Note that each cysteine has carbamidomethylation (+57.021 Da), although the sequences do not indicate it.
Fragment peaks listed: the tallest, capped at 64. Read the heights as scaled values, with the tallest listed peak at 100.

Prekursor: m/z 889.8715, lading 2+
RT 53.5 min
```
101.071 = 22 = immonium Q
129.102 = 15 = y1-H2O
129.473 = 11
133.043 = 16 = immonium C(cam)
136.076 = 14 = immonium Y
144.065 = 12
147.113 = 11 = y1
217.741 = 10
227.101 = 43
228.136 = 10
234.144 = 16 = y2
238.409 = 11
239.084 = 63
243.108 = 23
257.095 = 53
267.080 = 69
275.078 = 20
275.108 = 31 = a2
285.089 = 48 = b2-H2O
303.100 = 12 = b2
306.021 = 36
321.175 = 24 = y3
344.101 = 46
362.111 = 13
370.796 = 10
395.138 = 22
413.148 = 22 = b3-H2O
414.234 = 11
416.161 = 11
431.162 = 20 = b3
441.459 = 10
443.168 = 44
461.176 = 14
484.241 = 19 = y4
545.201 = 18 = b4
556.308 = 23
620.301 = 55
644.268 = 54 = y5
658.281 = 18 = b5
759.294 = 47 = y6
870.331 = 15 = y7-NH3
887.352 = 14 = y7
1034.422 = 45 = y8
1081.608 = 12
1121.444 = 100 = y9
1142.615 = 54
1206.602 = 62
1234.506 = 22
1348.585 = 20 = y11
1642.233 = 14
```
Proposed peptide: (+26.02)-EM(+15.99)QNLSFQDCYSSK 85%; none of these 15%
PTMs: an acetaldehyde adduct on the N-terminus and oxidation on M2
Error: -0.2 ppm
Matched intensity: 43%
Cleavages seen: 12 of 13
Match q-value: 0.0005
Precursor neutral mass: 1777.728 Da

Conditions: The biological source of the sample is Homo sapiens. Sample details: run type: fraction series; material: kidney cortex biopsy, pooled; fraction: gel slice 18. Protein digestion was performed with trypsin. Instrument | Q Exactive HF.